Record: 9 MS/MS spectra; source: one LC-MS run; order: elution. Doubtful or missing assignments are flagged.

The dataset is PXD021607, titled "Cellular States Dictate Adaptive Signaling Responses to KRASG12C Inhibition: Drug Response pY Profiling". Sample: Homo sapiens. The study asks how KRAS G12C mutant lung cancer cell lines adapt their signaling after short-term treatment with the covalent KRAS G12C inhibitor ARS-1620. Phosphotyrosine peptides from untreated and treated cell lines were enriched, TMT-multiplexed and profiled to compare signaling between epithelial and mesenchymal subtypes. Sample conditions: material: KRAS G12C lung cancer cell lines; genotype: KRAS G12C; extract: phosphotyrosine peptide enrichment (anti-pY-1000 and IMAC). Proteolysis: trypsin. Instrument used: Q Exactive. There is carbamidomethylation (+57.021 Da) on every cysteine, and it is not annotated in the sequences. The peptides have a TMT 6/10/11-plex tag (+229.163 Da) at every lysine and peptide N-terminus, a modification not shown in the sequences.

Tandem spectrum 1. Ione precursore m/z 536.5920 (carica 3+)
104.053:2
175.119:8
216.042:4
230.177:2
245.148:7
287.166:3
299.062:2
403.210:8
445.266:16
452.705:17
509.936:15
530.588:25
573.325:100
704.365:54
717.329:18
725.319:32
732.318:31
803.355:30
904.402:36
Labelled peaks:
175.119: y1 +R
245.148: y4²⁺ +GTR
732.318: y5 +Y(ph)
803.355: y6 +A
904.402: y7 +T
452.705: y7²⁺
445.266: b2 +SQ
573.325: b4 +AG
704.365: b5 +M
717.329: b11²⁺
530.588: prec-H2O³⁺
104.053: immonium M
216.042: immonium Y(ph)
Best candidate: SQAGMTAY(ph)GTRR, probability 0.98
Monoisotopic mass: 1606.7490 Da | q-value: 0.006 | Termini: one end was not made by the enzyme

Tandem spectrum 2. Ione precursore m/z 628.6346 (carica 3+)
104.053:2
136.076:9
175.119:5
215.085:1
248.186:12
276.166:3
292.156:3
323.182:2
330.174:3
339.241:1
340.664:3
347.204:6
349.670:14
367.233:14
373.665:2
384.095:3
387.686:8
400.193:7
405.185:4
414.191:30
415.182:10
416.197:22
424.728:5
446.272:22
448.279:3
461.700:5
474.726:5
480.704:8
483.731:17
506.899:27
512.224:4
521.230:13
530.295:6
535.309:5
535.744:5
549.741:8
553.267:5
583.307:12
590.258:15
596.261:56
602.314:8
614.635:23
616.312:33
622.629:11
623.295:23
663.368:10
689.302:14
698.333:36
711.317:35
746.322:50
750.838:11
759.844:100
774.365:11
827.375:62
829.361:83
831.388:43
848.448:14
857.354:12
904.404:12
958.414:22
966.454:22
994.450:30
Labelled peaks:
175.119: y1 +R
904.404: y7
448.279: b2 +FA
535.309: b3 +S
663.368: b4 +Q
848.448: b6 +QG
622.629: prec-NH3³⁺
104.053: immonium M
136.076: immonium Y
Best candidate: FASQQGMTAY(ph)GTRR picked at isotope +1, probability 0.60; else FASQQGMTAYGT(ph)RR picked at isotope +1, probability 0.20
The peaks do not settle the modification site.

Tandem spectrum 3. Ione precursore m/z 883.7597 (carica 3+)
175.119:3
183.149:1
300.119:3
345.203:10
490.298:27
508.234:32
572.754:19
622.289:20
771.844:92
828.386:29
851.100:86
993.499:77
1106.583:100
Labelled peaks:
175.119: y1 +R
490.298: y4 +TTI
993.499: y8
1106.583: y9 +L
508.234: b5²⁺
572.754: b6²⁺ +E
622.289: b7²⁺ +V
771.844: b10²⁺ +PSD
828.386: b11²⁺ +L
300.119: int(PSD)
Best candidate: DRRY(ph)DEVPSDLPYQDTTIR picked at isotope +1, probability 0.90
Monoisotopic mass: 2647.2482 Da | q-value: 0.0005

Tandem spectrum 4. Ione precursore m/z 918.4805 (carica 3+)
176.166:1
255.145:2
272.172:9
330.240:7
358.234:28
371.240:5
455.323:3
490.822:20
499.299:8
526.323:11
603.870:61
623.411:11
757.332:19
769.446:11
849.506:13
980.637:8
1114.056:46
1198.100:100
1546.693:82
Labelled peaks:
272.172: y2 +PR
371.240: y3 +V
499.299: y4 +Q
1546.693: y13
1114.056: y17²⁺
1198.100: y19²⁺ +PA
358.234: b1 +Q
526.323: b3 +PA
980.637: b5 +PK
490.822: b5²⁺
603.870: b7²⁺ +PE
769.446: b10²⁺ +PSF
255.145: y2-NH3
330.240: a1
455.323: int(PK)
623.411: int(PAPK)
849.506: int(PAPKPE)
Best candidate: QPAPKPEPSFSEY(ph)ASVQVPR picked at isotope +1, probability 0.90
Monoisotopic mass: 2751.4039 Da

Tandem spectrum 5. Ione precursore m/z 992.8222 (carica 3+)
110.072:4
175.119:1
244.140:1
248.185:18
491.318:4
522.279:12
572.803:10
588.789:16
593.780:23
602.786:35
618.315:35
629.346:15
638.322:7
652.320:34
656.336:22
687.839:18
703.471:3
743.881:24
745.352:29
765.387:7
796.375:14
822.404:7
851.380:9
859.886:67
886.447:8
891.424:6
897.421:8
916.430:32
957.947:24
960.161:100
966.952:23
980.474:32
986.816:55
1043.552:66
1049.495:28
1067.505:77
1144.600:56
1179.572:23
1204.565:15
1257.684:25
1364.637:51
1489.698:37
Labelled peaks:
618.315: b3 +LCD
765.387: b4 +F
822.404: b5 +G
980.474: b7 +SA
1067.505: b8 +S
1204.565: b9 +H
602.786: b9²⁺
652.320: b10²⁺ +V
687.839: b11²⁺ +A
1489.698: b12 +D
745.352: b12²⁺
859.886: b14²⁺ +ND
916.430: b15²⁺ +I
966.952: b16²⁺ +T
891.424: b6-H2O
1049.495: b8-H2O
593.780: b9-H2O²⁺
851.380: b14-NH3²⁺
957.947: b16-H2O²⁺
986.816: prec-H2O³⁺
244.140: int(SR)
110.072: immonium H
Best candidate: LCDFGSASHVADNDITPYLVSRFY, probability 0.99
Monoisotopic mass: 2975.4326 Da | Termini: one end was not made by the enzyme

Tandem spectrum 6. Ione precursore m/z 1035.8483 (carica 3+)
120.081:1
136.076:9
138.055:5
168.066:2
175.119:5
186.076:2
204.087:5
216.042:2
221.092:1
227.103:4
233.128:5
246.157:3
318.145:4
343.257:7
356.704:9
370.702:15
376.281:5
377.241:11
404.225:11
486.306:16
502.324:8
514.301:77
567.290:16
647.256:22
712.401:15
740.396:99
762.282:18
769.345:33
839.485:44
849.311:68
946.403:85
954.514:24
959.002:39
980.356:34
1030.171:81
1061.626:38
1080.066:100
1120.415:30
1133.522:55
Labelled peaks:
175.119: y1 +R
946.403: y8
1133.522: y19²⁺
343.257: b1 +L
839.485: b7
954.514: b8 +D
959.002: b16²⁺
1080.066: b18²⁺ +LE
136.076: immonium Y
216.042: immonium Y(ph)
Best candidate: LGPGGLDDRYSLVSEQLEPAATSTY(ph)R picked at isotope +1, probability 0.55

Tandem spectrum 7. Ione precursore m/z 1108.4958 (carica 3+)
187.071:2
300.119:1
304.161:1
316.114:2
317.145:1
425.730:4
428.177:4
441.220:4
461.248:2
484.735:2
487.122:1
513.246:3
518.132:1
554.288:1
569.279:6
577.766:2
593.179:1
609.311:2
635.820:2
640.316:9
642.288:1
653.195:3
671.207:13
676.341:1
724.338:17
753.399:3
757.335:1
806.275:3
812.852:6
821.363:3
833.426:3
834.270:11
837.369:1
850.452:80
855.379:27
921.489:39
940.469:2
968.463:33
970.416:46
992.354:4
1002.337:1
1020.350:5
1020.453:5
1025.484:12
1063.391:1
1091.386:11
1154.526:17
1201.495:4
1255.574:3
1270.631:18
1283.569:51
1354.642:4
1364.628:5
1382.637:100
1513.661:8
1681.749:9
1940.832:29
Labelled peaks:
304.161: y2 +ER
441.220: y3 +H
569.279: y4 +Q
640.316: y5 +A
753.399: y6 +L
850.452: y7 +P
425.730: y7²⁺
921.489: y8 +A
461.248: y8²⁺
554.288: y9²⁺ +W
1270.631: y10 +Y
635.820: y10²⁺
1513.661: y11 +Y(ph)
757.335: y11²⁺
821.363: y12²⁺ +Q
1940.832: y15 +PSD
1020.453: y16²⁺ +V
609.311: b3 +SYE
724.338: b4 +D
855.379: b5 +M
968.463: b6 +I
1025.484: b7 +G
1154.526: b8 +E
1283.569: b9 +E
1382.637: b10 +V
1681.749: b13 +PSD
833.426: y7-NH3
812.852: y12-NH3²⁺
837.369: b5-H2O
1364.628: b10-H2O
940.469: a6
1255.574: a9
1354.642: a10
187.071: int(GE)
300.119: int(PSD)
316.114: int(GEE)
428.177: int(PSDQ)
487.122: int(DQY(ph))
593.179: int(Y(ph)YW)
671.207: int(PSDQY(ph))
676.341: int(PLAQHE)
834.270: int(PSDQY(ph)Y)
Best candidate: SYEDMIGEEVPSDQY(ph)YWAPLAQHER picked at isotope +1, probability 0.99
Monoisotopic mass: 3321.4529 Da | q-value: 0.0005

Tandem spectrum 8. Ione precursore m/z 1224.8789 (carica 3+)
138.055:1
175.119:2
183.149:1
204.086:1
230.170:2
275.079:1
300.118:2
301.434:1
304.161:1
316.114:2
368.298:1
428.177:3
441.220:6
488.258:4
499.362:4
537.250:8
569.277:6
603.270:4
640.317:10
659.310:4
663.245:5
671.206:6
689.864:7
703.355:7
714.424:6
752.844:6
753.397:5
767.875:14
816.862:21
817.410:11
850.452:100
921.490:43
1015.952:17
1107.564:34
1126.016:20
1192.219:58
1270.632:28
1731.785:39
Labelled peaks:
175.119: y1 +R
304.161: y2 +E
441.220: y3 +H
569.277: y4 +Q
640.317: y5 +A
753.397: y6 +L
850.452: y7 +P
921.490: y8 +A
1107.564: y9 +W
1270.632: y10 +Y
537.250: b6²⁺
659.310: b8²⁺ +MI
816.862: b11²⁺ +GEE
1731.785: b12 +V
1015.952: b15²⁺ +PSD
488.258: b6-H3PO4²⁺
703.355: b10-H3PO4²⁺
767.875: b11-H3PO4²⁺
817.410: b12-H3PO4²⁺
300.118: int(PSD)
316.114: int(GEE)
428.177: int(PSDQ)
671.206: int(PSDQY(ph))
230.170: tag ion
Best candidate: LRS(ph)YEDMIGEEVPSDQY(ph)YWAPLAQHER picked at isotope +1, probability 0.80; else LRS(ph)YEDMIGEEVPS(ph)DQYYWAPLAQHER picked at isotope +1, probability 0.10
The peaks do not settle the modification site.

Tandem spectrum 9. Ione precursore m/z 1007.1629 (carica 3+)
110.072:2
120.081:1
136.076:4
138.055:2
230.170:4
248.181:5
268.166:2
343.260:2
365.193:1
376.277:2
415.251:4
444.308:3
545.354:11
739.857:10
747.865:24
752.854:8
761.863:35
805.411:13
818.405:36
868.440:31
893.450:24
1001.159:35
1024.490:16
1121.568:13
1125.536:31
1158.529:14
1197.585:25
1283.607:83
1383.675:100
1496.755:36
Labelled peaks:
893.450: y8
1024.490: y9 +M
1125.536: y10 +T
1283.607: y12 +SA
343.260: b1 +L
444.308: b2 +T
545.354: b3 +T
1158.529: b8
761.863: b11²⁺ +LNH
818.405: b12²⁺ +L
752.854: b11-H2O²⁺
365.193: int(LNH)
110.072: immonium H
136.076: immonium Y
230.170: tag ion
Best candidate: LTTPTY(ph)GDLNHLVSATMSGVTTCLR picked at isotope +2, probability 0.80; else LTT(ph)PTYGDLNHLVSATMSGVTTCLR picked at isotope +2, probability 0.05
The peaks do not settle the modification site.